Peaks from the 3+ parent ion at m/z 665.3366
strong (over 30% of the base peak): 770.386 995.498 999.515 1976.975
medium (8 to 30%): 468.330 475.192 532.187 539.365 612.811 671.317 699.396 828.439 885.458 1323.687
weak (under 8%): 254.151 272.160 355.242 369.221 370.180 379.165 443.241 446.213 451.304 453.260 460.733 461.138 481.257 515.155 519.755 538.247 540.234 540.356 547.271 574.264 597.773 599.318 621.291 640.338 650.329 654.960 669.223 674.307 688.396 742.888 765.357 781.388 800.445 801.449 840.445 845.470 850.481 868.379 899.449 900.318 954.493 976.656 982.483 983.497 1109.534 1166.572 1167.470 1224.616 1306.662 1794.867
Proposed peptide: RVVIAC[Carbamidomethyl]EGNPQVPVHFDG (high, 99%)
Elemental formula: C87H136N26O26S
Matched intensity: 66%
Cleavages seen: 11 of 17
Precursor neutral mass: 1992.988 Da
What each peak is:
b3+	355.24
b8++	443.24
b4-NH3+	451.30
b4+	468.33
y4+	475.19
int. PVHF	481.26
b5+	539.37
y5+	574.26
b11++	612.81
y6+	671.32
b6+	699.40
y7+	770.39
a7+	800.45
b7+	828.44
b8+	885.46
b9-NH3+	982.48
y9+	995.50
b9+	999.52
y10+	1109.53
y11+	1166.57
b11+	1224.62
b12-NH3+	1306.66
b12+	1323.69

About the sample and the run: Source species: Homo sapiens. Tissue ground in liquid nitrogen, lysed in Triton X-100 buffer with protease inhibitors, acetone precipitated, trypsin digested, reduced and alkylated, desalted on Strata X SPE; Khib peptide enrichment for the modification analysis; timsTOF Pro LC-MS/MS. Protein digestion was performed with trypsin. Data acquired on timsTOF Pro. Fragment peaks have been charge-reduced to 1+ wherever their charge could be determined.